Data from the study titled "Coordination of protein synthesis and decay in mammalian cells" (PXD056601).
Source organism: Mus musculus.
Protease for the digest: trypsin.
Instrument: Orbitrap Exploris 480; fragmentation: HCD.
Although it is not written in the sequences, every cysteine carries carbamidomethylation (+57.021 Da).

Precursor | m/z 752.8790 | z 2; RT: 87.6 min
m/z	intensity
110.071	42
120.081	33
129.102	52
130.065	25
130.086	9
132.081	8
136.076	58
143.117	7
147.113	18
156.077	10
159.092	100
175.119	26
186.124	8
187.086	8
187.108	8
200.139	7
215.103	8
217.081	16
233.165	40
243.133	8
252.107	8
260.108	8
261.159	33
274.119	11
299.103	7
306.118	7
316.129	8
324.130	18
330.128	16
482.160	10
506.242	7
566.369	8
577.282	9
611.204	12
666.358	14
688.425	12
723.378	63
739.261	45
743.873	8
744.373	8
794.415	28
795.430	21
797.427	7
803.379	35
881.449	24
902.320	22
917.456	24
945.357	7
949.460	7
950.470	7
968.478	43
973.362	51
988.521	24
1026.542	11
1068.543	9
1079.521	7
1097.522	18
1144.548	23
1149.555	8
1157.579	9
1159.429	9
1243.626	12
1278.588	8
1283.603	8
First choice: EGHLMDTLYAQVK (90%)
Monoisotopic mass: 1503.7392 Da | Intensity explained: 19% | Bond coverage: 3 of 12 | Taxon: Mus musculus | Measured neutral mass: 1503.743 Da | Residues the ladder does not order: E1-H3, M5-V12
Assigned peaks: 110.071 = imm. H, 129.102 = y1-H2O, 130.086 = y1-NH3, 136.076 = imm. Y, 147.113 = y1, 306.118 = b3-H2O, 324.130 = b3, 743.873 = prec-H2O^2+, 744.373 = prec-NH3^2+, 1068.543 = y9
Probable co-eluting peptide: IFVGGLNPEATEEK/2 at m/z 752.39, with 261.159 = b2, 506.242 = y4, 577.282 = y5, 803.379 = y7, 1144.548 = y11